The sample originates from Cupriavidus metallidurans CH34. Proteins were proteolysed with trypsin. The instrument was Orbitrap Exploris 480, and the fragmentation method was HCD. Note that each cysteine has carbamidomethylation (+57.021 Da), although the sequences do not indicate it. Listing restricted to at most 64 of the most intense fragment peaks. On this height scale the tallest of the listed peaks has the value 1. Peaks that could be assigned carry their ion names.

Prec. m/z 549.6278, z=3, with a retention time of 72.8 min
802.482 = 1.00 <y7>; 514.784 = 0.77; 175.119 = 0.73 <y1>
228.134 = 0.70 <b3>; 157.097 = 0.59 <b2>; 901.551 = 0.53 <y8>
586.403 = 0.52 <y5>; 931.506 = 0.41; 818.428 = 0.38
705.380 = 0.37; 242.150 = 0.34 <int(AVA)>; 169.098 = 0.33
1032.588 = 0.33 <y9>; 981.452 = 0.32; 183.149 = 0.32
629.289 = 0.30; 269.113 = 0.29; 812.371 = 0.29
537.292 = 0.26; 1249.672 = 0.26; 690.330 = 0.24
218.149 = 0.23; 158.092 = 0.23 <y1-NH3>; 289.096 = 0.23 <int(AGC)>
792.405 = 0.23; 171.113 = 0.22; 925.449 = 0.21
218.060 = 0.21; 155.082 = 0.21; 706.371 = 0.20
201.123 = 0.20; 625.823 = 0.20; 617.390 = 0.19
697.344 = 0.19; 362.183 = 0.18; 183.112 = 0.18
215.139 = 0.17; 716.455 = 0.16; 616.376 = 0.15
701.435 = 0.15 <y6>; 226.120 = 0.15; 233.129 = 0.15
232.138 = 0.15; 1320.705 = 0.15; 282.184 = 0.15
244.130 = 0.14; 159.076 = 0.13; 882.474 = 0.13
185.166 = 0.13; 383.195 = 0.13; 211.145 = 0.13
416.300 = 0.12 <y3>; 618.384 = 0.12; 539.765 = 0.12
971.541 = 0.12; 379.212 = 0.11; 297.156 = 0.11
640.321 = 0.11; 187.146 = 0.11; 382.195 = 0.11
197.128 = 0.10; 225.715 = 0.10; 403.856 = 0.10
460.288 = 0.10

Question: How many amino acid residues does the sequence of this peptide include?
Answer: It has 16 residues.

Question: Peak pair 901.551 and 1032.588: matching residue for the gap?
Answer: The distance between the peaks is 131.037, which fits the residue mass of methionine (M), 131.040.

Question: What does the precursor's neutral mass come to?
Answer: 1645.862 Da, which is the difference m/z − 1.00728 multiplied by 3.

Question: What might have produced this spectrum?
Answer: VGAVAGCMVTDGLIKR
Match confidence: firm, 99%
Other possibilities: none close

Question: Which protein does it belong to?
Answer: Translation initiation factor IF-2 (infB, Q1LLR6), residues 899 to 914.

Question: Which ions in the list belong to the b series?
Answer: b2 and b3.

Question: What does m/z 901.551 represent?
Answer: The identity of the m/z 901.551 peak is y8: the last 8 residues (VTDGLIKR), charge 1+.

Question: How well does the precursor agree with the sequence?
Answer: Using the theoretical m/z of 549.6287, one obtains an error of -1.7 ppm.